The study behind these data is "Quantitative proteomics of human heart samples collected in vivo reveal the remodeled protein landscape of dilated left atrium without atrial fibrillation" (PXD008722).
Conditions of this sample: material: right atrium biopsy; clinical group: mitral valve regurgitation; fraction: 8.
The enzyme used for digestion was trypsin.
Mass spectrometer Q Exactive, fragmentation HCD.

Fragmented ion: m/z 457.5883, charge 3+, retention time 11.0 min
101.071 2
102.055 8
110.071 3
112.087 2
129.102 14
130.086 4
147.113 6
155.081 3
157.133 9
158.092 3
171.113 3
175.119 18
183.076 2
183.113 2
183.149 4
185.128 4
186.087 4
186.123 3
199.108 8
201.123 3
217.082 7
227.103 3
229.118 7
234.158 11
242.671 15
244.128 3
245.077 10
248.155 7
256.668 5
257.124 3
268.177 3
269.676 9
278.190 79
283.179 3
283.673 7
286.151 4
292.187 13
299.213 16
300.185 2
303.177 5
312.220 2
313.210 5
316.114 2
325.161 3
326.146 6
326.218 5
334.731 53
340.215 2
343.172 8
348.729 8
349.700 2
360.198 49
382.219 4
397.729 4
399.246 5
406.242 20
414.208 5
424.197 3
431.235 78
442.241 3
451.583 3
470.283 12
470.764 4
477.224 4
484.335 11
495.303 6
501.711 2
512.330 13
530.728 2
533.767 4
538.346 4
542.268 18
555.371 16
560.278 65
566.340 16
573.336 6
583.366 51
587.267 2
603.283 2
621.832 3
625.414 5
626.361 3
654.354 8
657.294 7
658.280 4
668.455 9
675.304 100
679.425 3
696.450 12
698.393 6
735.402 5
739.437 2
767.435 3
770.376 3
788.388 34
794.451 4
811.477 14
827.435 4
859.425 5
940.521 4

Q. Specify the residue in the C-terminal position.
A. Arginine, written R.

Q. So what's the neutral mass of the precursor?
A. The calculation (m/z − 1.00728) × 3 returns 1369.743 Da.

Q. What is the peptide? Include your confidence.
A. KRNLALDEAGQR - 99%

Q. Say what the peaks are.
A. {"175.12": "y1", "303.18": "y2", "360.20": "y3", "431.24": "y4", "560.28": "y5", "675.30": "y6", "788.39": "y7", "859.43": "y8", "621.83": "y11(2+)", "399.25": "b3", "512.33": "b4", "256.67": "b4(2+)", "583.37": "b5", "292.19": "b5(2+)", "696.45": "b6", "348.73": "b6(2+)", "811.48": "b7", "406.24": "b7(2+)", "940.52": "b8", "470.76": "b8(2+)", "158.09": "y1-NH3", "286.15": "y2-NH3", "343.17": "y3-NH3", "414.21": "y4-NH3", "542.27": "y5-H2O", "657.29": "y6-H2O", "658.28": "y6-NH3", "770.38": "y7-H2O", "268.18": "b2-NH3", "382.22": "b3-NH3", "495.30": "b4-NH3", "248.16": "b4-NH3(2+)", "566.34": "b5-NH3", "283.18": "b5-H2O(2+)", "283.67": "b5-NH3(2+)", "679.43": "b6-NH3", "340.22": "b6-NH3(2+)", "794.45": "b7-NH3", "397.73": "b7-NH3(2+)", "484.34": "a4", "555.37": "a5", "668.46": "a6", "451.58": "p-H2O(3+)", "157.13": "int. LA-CO", "185.13": "int. LA", "186.09": "int. GQ", "201.12": "int. LD-CO", "217.08": "int. DE-CO", "229.12": "int. LD", "245.08": "int. DE", "257.12": "int. AGQ", "316.11": "int. DEA", "101.07": "imm. Q", "102.06": "imm. E", "112.09": "imm. R-NH3"}

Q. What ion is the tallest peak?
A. Ion: y6. m/z: 675.304. Corresponds to the last 6 residues (DEAGQR), charge 1+.

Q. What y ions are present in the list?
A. y1, y2, y3, y4, y5, y6, y7, y8 and y11.

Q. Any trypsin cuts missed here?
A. 2 in total, after K1 and R2.

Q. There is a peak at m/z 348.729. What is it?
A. m/z 348.729 is labelled b6(2+), which refers to the first 6 residues (KRNLAL), charge 2+.